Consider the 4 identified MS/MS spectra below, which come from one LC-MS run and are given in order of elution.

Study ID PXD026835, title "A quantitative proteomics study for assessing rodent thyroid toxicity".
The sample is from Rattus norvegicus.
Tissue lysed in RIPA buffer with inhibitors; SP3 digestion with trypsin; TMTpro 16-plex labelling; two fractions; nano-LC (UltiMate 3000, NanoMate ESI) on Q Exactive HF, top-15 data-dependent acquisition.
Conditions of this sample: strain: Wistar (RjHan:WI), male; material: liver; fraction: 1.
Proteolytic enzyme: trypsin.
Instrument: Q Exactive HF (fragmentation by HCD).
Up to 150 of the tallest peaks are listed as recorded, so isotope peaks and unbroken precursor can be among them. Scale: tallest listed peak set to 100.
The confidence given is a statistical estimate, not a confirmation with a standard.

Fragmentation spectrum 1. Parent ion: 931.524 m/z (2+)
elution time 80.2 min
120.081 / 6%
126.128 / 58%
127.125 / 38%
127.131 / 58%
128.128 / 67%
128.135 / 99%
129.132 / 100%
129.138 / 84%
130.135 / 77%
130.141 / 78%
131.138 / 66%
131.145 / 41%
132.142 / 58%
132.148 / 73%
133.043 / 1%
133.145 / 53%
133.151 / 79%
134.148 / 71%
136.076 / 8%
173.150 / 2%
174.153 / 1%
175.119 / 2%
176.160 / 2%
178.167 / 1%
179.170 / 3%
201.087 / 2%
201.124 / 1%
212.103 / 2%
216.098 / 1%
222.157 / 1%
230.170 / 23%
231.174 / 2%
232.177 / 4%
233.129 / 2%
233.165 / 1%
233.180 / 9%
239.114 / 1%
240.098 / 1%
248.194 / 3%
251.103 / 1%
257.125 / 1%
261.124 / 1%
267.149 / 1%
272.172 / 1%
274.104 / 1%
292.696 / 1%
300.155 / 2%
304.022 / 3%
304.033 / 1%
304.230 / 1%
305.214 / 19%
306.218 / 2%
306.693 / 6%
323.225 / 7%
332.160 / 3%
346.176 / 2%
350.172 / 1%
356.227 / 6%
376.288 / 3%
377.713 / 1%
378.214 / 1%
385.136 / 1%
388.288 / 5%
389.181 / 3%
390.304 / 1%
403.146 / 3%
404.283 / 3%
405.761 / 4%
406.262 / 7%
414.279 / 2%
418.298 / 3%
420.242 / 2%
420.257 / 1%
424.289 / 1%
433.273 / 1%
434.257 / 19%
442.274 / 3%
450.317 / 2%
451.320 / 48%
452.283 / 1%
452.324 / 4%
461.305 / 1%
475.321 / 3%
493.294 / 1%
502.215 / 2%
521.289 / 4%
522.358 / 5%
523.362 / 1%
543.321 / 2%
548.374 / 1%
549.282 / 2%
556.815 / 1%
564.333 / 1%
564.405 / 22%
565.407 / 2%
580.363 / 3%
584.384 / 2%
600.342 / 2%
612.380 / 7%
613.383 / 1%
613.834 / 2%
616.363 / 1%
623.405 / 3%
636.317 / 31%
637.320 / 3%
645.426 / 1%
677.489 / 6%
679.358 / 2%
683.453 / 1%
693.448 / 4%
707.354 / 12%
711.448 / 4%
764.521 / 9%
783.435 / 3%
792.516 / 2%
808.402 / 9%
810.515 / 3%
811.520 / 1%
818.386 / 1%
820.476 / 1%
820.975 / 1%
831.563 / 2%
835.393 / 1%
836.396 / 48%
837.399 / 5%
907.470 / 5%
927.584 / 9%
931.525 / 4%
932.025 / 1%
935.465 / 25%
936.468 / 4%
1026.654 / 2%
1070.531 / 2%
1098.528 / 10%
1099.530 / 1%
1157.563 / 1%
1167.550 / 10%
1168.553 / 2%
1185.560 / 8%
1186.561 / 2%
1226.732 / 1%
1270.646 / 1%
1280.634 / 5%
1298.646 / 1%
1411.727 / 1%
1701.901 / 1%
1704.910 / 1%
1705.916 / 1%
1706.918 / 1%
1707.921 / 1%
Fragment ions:
451.320: y1 +K[TMTpro]
564.405: y2 +I
677.489: y3 +I
764.521: y4 +S
927.584: y5 +Y
1026.654: y6 +V
1226.732: y8 +AE
434.257: b1 +[TMTpro]-E
521.289: b2 +S
636.317: b3 +D
707.354: b4 +A
836.396: b5 +E
935.465: b6 +V
1098.528: b7 +Y
1185.560: b8 +S
1298.646: b9 +I
1411.727: b10 +I
818.386: b5-18
1167.550: b8-18
1280.634: b9-18
406.262: a1
493.294: a2
679.358: a4
808.402: a5
907.470: a6
1070.531: a7
1157.563: a8
1270.646: a9
931.525: precursor^2
201.087: internal AE
201.124: internal SI
251.103: internal YS
274.104: internal SDA
300.155: internal AEV
332.160: internal VYS-18
350.172: internal VYS
403.146: internal SDAE
136.076: Imm-Y
305.214: intact tag
126.128: tag reporter
127.125: tag reporter
127.131: tag reporter
128.128: tag reporter
128.135: tag reporter
129.132: tag reporter
129.138: tag reporter
130.135: tag reporter
130.141: tag reporter
131.138: tag reporter
131.145: tag reporter
132.142: tag reporter
132.148: tag reporter
133.145: tag reporter
133.151: tag reporter
134.148: tag reporter
306.218: intact tag M+1
452.324: y1 M+1
565.407: y2 M+1
637.320: b3 M+1
837.399: b5 M+1
932.025: precursor^2 M+1
936.468: b6 M+1
1099.530: b7 M+1
1168.553: b8-18 M+1
1186.561: b8 M+1
Best hit: [TMTpro]-ESDAEVYSIIK[TMTpro], high
Intensity explained: 87% | Bond coverage: 10 of 10 | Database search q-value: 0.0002 | Measured neutral mass: 1861.033 Da

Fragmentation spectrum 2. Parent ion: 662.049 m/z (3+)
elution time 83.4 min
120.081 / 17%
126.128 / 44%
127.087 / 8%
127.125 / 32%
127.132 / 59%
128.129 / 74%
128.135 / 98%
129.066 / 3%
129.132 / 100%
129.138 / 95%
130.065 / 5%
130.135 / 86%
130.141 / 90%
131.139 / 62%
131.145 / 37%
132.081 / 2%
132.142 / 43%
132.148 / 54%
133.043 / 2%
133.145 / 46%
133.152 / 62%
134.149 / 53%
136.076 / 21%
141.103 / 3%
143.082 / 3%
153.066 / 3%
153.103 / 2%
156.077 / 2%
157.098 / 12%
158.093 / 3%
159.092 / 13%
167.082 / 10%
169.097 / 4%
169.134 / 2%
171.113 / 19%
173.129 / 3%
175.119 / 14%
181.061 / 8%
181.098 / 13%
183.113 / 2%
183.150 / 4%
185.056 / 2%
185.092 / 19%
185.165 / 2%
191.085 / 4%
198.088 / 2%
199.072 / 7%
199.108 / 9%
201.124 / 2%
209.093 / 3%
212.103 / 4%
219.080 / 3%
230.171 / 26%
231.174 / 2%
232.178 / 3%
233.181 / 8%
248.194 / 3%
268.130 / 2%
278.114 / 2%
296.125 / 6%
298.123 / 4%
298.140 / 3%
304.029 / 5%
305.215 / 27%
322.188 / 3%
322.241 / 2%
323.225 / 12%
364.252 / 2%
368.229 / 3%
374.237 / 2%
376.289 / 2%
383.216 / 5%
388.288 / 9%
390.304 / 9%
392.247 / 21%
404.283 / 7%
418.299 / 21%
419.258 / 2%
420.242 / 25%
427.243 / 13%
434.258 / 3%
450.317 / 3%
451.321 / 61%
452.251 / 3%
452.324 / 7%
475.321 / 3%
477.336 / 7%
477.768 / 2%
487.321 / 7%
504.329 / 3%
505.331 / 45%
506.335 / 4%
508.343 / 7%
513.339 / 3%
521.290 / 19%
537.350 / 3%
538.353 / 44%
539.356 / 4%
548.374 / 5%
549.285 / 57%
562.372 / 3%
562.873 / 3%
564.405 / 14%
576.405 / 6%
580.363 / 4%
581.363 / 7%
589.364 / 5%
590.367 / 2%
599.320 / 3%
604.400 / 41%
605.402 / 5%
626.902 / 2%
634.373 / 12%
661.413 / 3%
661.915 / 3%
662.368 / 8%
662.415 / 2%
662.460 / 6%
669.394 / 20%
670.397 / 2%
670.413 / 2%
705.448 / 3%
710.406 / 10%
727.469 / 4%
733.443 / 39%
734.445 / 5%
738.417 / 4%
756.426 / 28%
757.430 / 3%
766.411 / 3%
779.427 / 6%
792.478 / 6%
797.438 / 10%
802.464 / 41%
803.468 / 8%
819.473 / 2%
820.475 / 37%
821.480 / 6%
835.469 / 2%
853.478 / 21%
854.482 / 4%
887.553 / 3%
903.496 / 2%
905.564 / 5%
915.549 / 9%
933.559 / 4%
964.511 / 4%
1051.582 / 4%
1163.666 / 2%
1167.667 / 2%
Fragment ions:
451.321: y1 +K[TMTpro]
538.353: y2 +S
669.394: y3 +M
756.426: y4 +S
853.478: y5 +P
427.243: y5^2
477.768: y6^2 +T
1051.582: y7 +P
392.247: b1 +[TMTpro]-S
505.331: b2 +L
604.400: b3 +V
733.443: b4 +E
820.475: b5 +S
933.559: b6 +I
738.417: y4-18
835.469: y5-18
487.321: b2-18
802.464: b5-18
915.549: b6-18
364.252: a1
477.336: a2
576.405: a3
705.448: a4
792.478: a5
905.564: a6
157.098: internal PS-28
167.082: internal PS-18
171.113: internal PT-28
173.129: internal SI-28
181.098: internal PT-18
183.113: internal SI-18
185.092: internal PS
191.085: internal SM-28
199.108: internal PT
201.124: internal SI
219.080: internal SM
305.215: intact tag
126.128: tag reporter
127.125: tag reporter
127.132: tag reporter
128.129: tag reporter
128.135: tag reporter
129.132: tag reporter
129.138: tag reporter
130.135: tag reporter
130.141: tag reporter
131.139: tag reporter
131.145: tag reporter
132.142: tag reporter
132.148: tag reporter
133.145: tag reporter
133.152: tag reporter
134.149: tag reporter
452.324: y1 M+1
506.335: b2 M+1
539.356: y2 M+1
605.402: b3 M+1
670.397: y3 M+1
734.445: b4 M+1
757.430: y4 M+1
803.468: b5-18 M+1
821.480: b5 M+1
854.482: y5 M+1
Best hit: [TMTpro]-SLVESIPTPSMSK[TMTpro], high
Intensity explained: 76% | Bond coverage: 12 of 12 | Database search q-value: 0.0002 | Measured neutral mass: 1983.125 Da

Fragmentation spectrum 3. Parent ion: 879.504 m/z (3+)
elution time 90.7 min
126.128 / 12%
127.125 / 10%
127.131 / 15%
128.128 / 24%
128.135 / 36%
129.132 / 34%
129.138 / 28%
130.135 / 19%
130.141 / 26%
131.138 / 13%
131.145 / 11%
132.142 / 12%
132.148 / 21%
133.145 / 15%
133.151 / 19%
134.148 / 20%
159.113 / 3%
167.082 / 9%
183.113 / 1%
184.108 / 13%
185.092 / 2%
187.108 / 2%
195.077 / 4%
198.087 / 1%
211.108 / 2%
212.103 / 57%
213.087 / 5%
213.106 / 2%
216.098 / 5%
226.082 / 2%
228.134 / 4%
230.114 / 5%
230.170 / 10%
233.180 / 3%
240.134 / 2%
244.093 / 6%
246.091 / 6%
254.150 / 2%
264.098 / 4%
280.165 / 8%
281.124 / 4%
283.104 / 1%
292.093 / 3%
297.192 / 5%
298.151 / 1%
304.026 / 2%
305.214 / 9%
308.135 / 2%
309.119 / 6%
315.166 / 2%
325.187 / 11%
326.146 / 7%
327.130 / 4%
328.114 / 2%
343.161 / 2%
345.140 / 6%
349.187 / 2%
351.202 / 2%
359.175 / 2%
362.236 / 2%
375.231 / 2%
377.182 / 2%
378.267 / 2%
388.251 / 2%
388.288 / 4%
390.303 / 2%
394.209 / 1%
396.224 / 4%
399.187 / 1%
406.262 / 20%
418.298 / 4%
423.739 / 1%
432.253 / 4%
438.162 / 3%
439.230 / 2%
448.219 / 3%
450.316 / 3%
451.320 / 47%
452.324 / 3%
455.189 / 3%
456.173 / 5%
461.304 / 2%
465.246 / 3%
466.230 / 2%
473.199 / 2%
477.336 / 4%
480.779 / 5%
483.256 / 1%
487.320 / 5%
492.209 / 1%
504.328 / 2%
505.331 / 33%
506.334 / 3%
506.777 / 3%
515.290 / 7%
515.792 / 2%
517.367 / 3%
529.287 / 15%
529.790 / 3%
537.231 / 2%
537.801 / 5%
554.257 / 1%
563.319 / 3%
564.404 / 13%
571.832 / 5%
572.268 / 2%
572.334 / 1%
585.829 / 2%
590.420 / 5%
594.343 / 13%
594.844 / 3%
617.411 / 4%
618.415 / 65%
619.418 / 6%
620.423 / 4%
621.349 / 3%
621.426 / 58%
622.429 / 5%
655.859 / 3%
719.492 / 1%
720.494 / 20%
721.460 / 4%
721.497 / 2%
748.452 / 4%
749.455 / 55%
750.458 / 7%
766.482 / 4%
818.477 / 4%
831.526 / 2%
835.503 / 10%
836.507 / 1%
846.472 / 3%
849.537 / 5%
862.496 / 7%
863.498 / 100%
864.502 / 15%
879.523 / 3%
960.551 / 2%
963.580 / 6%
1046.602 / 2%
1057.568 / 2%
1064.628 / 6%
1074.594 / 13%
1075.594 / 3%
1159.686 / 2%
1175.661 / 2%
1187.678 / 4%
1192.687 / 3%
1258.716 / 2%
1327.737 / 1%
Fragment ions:
451.320: y1 +K[TMTpro]
564.404: y2 +L
621.426: y3 +G
720.494: y4 +V
849.537: y5 +E
963.580: y6 +N
1064.628: y7 +T
1192.687: y8 +Q
406.262: b1 +[TMTpro]-T
505.331: b2 +V
618.415: b3 +L
749.455: b4 +M
863.498: b5 +N
960.551: b6 +P
1074.594: b7 +N
1187.678: b8 +I
1258.716: b9 +A
831.526: y5-18
1175.661: y8-17
487.320: b2-18
846.472: b5-17
1057.568: b7-17
1327.737: b10-18
378.267: a1
477.336: a2
590.420: a3
721.460: a4
835.503: a5
1046.602: a7
1159.686: a8
159.113: internal SV-28
184.108: internal NP-28
187.108: internal SV
198.087: internal TN-18
212.103: internal NP
216.098: internal TN
226.082: internal NE-18
228.134: internal NI
230.114: internal QT
244.093: internal NE
246.091: internal MN
315.166: internal SVQ
325.187: internal PNI
326.146: internal NPN
327.130: internal TNE-18
343.161: internal NEV
345.140: internal TNE
359.175: internal LMN
396.224: internal PNIA
439.230: internal NPNI
473.199: internal QTNE
483.256: internal PNIAS
305.214: intact tag
126.128: tag reporter
127.125: tag reporter
127.131: tag reporter
128.128: tag reporter
128.135: tag reporter
129.132: tag reporter
129.138: tag reporter
130.135: tag reporter
130.141: tag reporter
131.138: tag reporter
131.145: tag reporter
132.142: tag reporter
132.148: tag reporter
133.145: tag reporter
133.151: tag reporter
134.148: tag reporter
213.106: internal NP M+1
452.324: y1 M+1
506.334: b2 M+1
619.418: b3 M+1
620.423: b3 M+2
622.429: y3 M+1
721.497: y4 M+1
750.458: b4 M+1
836.507: a5 M+1
864.502: b5 M+1
1075.594: b7 M+1
Best hit: [TMTpro]-TVLMNPNIASVQTNEVGLK[TMTpro], high
Intensity explained: 81% | Bond coverage: 17 of 18 | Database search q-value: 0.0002 | Measured neutral mass: 2635.490 Da

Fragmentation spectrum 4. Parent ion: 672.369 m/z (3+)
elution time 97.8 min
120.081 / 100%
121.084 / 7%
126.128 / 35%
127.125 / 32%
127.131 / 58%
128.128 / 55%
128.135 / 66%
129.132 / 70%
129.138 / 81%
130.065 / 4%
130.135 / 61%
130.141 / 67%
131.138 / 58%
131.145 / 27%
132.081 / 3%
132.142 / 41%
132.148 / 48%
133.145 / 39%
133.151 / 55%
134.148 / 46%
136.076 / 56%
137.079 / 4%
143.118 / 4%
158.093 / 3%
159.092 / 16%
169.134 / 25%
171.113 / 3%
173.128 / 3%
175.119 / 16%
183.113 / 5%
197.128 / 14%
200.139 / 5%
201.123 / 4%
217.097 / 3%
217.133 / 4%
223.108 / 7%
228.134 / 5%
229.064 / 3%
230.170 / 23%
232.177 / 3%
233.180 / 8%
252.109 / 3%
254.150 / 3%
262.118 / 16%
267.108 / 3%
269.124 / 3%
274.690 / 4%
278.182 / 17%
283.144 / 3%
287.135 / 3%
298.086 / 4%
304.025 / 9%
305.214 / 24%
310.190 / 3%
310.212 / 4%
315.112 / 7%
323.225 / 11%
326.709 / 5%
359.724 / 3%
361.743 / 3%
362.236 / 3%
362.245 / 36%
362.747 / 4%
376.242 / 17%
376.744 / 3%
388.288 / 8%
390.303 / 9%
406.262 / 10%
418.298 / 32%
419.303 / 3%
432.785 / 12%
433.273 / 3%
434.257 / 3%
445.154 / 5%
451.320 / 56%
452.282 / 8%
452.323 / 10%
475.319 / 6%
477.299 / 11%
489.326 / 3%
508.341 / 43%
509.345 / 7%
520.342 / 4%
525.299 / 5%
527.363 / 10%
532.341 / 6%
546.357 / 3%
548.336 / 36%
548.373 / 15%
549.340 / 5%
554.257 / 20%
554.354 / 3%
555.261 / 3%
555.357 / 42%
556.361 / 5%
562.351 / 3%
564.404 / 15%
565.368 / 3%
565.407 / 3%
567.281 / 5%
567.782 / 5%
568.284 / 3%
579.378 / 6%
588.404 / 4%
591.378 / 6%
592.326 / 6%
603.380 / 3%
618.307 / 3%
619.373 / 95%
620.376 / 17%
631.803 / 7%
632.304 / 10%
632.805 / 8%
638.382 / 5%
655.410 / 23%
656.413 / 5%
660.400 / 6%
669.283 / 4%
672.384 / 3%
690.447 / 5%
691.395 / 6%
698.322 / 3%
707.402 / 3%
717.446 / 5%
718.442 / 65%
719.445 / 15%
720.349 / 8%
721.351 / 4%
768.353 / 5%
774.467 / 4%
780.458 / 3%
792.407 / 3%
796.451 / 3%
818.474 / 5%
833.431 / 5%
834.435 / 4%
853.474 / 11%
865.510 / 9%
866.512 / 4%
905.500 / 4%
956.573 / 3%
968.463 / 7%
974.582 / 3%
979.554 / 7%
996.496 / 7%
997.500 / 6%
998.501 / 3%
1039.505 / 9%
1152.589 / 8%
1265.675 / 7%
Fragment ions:
451.320: y1 +K[TMTpro]
508.341: y2 +G
655.410: y3 +F
818.474: y4 +Y
905.500: y5 +S
406.262: b1 +[TMTpro]-T
477.299: b2 +A
548.336: b3 +A
619.373: b4 +A
718.442: b5 +V
865.510: b6 +F
979.554: b7 +N
638.382: y3-17
567.281: y7-17^2
520.342: a3
591.378: a4
690.447: a5
143.118: internal AV-28
171.113: internal AV
262.118: internal FN
120.081: Imm-F
136.076: Imm-Y
305.214: intact tag
126.128: tag reporter
127.125: tag reporter
127.131: tag reporter
128.128: tag reporter
128.135: tag reporter
129.132: tag reporter
129.138: tag reporter
130.135: tag reporter
130.141: tag reporter
131.138: tag reporter
131.145: tag reporter
132.142: tag reporter
132.148: tag reporter
133.145: tag reporter
133.151: tag reporter
134.148: tag reporter
121.084: Imm-F M+1
137.079: Imm-Y M+1
452.323: y1 M+1
509.345: y2 M+1
549.340: b3 M+1
567.782: y7-17^2 M+1
568.284: y7-17^2 M+2
620.376: b4 M+1
656.413: y3 M+1
719.445: b5 M+1
866.512: b6 M+1
Best hit: [TMTpro]-TAAAVFNMSYFGK[TMTpro], high
Intensity explained: 68% | Bond coverage: 12 of 12 | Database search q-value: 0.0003 | Measured neutral mass: 2014.085 Da